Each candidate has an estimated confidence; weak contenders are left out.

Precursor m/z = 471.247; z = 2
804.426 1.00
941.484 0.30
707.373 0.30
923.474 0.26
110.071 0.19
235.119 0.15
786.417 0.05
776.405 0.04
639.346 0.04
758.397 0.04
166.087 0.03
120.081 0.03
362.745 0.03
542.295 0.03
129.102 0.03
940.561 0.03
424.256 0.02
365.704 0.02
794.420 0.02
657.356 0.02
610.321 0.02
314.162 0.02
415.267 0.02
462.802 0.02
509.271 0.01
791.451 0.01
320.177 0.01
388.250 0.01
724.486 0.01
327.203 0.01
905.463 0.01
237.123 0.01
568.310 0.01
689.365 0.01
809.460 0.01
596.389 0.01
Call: HPPTKGSAF (confidence 99%)
Modified residues: none
Chemical formula: C43H64N12O12
Calculated monoisotopic mass: 940.4767 Da
Matched intensity: 80%
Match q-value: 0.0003
From protein: Homeodomain-interacting protein kinase 3 (HIPK3, Q9H422)
Neutral mass: 940.479 Da
Order not shown by the fragments: K5-S7
Fragment annotation: 166.087 = y1+ | 237.123 = y2+ | 509.271 = y5+ | 610.321 = y6+ | 707.373 = y7+ | 804.426 = y8+ | 235.119 = b2+ | 776.405 = b8+ | 689.365 = y7-H2O+ | 786.417 = y8-H2O+ | 314.162 = b3-H2O+ | 758.397 = b8-H2O+ | 941.484 = precursor+ | 327.203 = int. PTK | 424.256 = int. PPTK | 542.295 = int. PTKGSA | 568.310 = int. PPTKGS | 110.071 = immonium H | 120.081 = immonium F

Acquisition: Organism: Homo sapiens. The spectra come from peptides that were not subjected to protease digestion. Recorded on Orbitrap Ascend.